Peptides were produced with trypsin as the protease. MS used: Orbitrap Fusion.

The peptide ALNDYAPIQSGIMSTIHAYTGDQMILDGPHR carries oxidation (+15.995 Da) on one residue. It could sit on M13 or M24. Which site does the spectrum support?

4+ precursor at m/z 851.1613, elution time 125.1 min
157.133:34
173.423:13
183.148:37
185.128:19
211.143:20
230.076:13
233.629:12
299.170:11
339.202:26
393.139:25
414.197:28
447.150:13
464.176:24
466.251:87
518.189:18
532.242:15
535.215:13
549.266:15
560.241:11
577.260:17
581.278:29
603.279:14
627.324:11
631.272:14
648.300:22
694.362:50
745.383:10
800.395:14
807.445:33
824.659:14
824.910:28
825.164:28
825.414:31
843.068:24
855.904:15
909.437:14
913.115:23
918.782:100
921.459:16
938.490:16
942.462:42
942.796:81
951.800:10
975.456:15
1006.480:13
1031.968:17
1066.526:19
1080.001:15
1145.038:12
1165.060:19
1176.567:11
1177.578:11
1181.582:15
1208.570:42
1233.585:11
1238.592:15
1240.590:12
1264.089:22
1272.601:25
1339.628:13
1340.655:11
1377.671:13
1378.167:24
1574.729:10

A modification at M13 accounts for y15++ at 855.904, y8 at 938.490 and y11 at 1238.592, whereas one at M24 does not. The site of modification is M13; the peptide is ALNDYAPIQSGIM(ox)STIHAYTGDQMILDGPHR.

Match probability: 99%
Marked peaks: 466.25 = y4 | 233.63 = y4++ | 581.28 = y5 | 694.36 = y6 | 807.45 = y7 | 938.49 = y8 | 1238.59 = y11 | 1339.63 = y12 | 855.90 = y15++ | 1006.48 = y18++ | 1080.00 = y19++ | 1165.06 = y21++ | 1208.57 = y22++ | 1272.60 = y23++ | 1377.67 = y25++ | 918.78 = y25+++ | 942.46 = y26+++ | 185.13 = b2 | 299.17 = b3 | 414.20 = b4 | 577.26 = b5 | 648.30 = b6 | 921.46 = y8-NH3 | 1176.57 = y22-CH4SO++ | 1264.09 = y23-NH3++ | 631.27 = b6-NH3 | 157.13 = a2 | 549.27 = a5 | 183.15 = PI-CO internal | 211.14 = PI internal | 230.08 = ND internal | 339.20 = PIQ internal | 393.14 = NDY internal | 464.18 = NDYA internal | 942.80 = y26+++ 13C | 1378.17 = y25++ 13C